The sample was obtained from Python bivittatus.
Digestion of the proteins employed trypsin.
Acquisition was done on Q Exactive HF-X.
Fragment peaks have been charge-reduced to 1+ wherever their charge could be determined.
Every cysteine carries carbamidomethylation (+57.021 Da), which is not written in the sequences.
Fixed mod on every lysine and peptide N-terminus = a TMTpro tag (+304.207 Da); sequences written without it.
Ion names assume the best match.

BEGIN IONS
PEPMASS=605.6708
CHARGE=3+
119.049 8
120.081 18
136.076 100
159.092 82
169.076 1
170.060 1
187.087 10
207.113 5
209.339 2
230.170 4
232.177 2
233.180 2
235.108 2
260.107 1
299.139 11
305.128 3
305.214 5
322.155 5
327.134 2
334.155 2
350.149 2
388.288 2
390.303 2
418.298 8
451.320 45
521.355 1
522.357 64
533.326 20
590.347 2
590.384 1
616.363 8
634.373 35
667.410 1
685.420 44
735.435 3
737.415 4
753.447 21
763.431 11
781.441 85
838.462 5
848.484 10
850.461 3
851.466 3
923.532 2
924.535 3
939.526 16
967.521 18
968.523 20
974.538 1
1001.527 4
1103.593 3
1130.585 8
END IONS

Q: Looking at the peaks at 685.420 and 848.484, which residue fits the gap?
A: Subtraction gives 163.064, which matches the residue mass of tyrosine (Y) (163.063).

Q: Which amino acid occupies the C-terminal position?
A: Lysine (K)

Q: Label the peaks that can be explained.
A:
y1: 451.320
y2: 522.357
y3: 685.420
y4: 848.484
b1: 418.298
b2: 533.326
b3: 634.373
b4: 781.441
b5: 967.521
b6: 1130.585
y3-H2O: 667.410
b3-H2O: 616.363
b4-H2O: 763.431
a1: 390.303
a4: 753.447
a5: 939.526
int YA-CO: 207.113
int YA: 235.108
int YY-CO: 299.139
int WY-CO: 322.155
int YY: 327.134
int FW: 334.155
int WY: 350.149
F immonium: 120.081
Y immonium: 136.076
W immonium: 159.092
cleaved tag: 305.214
b5 isotope: 968.523

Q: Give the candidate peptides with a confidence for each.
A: LDTFWYYAK
ID confidence: 0.99

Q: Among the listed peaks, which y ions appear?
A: y1, y2, y3 and y4.